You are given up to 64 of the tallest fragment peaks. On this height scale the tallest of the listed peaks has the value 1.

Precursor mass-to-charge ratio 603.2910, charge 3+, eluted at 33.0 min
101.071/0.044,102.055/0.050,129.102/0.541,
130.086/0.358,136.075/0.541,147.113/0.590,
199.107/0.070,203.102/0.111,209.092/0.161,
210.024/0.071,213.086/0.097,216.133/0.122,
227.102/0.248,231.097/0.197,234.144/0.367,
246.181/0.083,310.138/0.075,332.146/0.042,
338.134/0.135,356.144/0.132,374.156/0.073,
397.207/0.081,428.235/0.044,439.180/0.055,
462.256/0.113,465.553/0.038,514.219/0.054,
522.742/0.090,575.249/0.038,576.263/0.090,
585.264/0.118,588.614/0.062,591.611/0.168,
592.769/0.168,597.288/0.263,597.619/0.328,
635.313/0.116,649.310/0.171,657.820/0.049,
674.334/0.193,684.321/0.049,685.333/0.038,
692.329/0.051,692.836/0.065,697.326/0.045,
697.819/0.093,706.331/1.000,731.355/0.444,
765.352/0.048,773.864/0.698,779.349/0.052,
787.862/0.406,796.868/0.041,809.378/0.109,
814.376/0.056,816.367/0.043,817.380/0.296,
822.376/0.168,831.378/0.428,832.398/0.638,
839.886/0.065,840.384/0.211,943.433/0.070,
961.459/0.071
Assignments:
- 101.07: a1
- 129.10: y1-H2O
- 130.09: y1-NH3
- 136.08: immonium Y
- 147.11: y1
- 199.11: y3^2
- 216.13: y2-H2O
- 234.14: y2
- 397.21: y3
- 592.77: b9^2
- 597.29: p-H2O^3
- 597.62: p-NH3^3
- 649.31: b10^2
- 697.33: b11-H2O^2
- 697.82: b11-NH3^2
- 706.33: b11^2
- 779.35: b12-NH3^2
- 787.86: b12^2
- 822.38: b13-H2O^2
- 831.38: b13^2
Possible identities:
  QYMRRSTC(+57.02)TINYSK | 90%
Elemental formula: C75H122N24O24S2 | Calculated mass: 1806.8505 Da | Precursor mass error: +0.4 ppm | Explained intensity: 51% | Bond coverage: 5 of 13 | Protein: Alpha-aminoadipic semialdehyde dehydrogenase (ALDH7A1, P49419) | Protein positions: 515-528 | Order taken from the database: Q1-T9

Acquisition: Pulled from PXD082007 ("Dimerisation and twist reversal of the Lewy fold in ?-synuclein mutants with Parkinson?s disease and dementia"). The sample derives from Homo sapiens. Conditions of this sample: material: brain; extract: sarkosyl-insoluble fraction; method: label-free LC-MS/MS, Q Exactive Plus. The protease used was trypsin. Spectra were acquired by HCD fragmentation.